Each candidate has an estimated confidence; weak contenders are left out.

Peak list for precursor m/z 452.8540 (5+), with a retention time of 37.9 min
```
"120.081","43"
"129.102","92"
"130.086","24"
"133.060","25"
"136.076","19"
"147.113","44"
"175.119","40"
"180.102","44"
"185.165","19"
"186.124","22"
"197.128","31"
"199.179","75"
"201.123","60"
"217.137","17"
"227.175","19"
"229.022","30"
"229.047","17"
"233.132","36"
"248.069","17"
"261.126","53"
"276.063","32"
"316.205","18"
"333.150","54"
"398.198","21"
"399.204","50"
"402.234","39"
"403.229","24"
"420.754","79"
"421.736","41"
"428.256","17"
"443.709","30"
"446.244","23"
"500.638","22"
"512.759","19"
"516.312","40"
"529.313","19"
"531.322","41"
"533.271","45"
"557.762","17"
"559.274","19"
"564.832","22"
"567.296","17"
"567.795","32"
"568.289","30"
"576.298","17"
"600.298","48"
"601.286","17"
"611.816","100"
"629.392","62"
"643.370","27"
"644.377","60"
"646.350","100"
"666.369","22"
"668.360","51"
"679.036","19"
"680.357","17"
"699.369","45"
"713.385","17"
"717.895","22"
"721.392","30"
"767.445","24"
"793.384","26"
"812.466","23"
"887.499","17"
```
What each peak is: 175.119 y1 +R, 186.124 y3(2+) +PV, 428.256 y4 +G, 529.313 y5 +T, 666.369 y6 +H, 576.298 y10(2+), 611.816 y11(2+) +A, 668.360 y12(2+) +I, 717.895 y13(2+) +V, 227.175 b2 +II, 446.244 y8-H2O(2+), 567.296 y10-H2O(2+), 199.179 a2
Ranking:
#1 IIAGDKEVVIAQNDKHTGPVR - secure, 99%
Error: +0.0 ppm
Explained intensity: 20%
Backbone bonds with an ion: 10 of 20
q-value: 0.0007
Stretches of unproven order: A3-V8, Q12-K15, P19-V20

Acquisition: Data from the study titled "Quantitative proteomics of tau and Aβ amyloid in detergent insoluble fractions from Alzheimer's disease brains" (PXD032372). Derived from Homo sapiens. Sample conditions: material: frontal cortex; clinical group: Alzheimer's disease. Protease: trypsin. Acquisition details: instrument Orbitrap Eclipse, fragmentation HCD.